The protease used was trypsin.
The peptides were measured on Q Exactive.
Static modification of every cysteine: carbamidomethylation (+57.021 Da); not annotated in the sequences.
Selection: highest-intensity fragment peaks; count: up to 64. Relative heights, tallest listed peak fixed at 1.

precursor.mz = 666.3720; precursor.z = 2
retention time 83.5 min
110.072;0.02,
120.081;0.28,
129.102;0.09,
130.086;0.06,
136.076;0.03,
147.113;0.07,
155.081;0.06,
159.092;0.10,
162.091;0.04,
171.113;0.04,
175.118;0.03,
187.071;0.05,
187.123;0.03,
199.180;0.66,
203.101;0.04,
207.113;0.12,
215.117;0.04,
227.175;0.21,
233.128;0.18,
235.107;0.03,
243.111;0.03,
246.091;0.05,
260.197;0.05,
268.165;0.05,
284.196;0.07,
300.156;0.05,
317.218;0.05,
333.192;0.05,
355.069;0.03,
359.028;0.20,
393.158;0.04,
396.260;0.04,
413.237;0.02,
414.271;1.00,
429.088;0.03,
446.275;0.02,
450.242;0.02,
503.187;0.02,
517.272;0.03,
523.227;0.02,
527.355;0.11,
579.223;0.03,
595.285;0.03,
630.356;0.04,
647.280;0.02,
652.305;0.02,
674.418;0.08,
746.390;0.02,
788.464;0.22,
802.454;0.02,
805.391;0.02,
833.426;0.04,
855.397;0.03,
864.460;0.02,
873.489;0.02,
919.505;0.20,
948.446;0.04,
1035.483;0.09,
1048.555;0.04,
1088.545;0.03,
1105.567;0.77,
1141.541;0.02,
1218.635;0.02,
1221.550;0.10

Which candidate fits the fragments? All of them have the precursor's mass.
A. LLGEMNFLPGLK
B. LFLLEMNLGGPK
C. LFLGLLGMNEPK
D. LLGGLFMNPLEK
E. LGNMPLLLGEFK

Selected: A, LLGEMNFLPGLK. Counting the matched b and y ions gives 14 for A, 2 for B, 2 for C, 6 for D and 3 for E.

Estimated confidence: near certain, 99%
Fragment matches: 414.271 (y4), 1105.567 (y10), 199.180 (a2), 120.081 (F immonium), 788.464 (y7), 227.175 (b2), 919.505 (y8), 527.355 (y5), 129.102 (y1-H2O), 674.418 (y6), 147.113 (y1), 284.196 (b3), 155.081 (internal-PG), 130.086 (y1-NH3), 187.071 (internal-GE), 268.165 (internal-LPG), 300.156 (internal-LGE), 246.091 (internal-MN), 260.197 (y2), 317.218 (y3), 1048.555 (y9), 396.260 (y4-H2O), 171.113 (internal-LG), 393.158 (internal-MNF), 1088.545 (y10-NH3), 413.237 (b4), 805.391 (b7)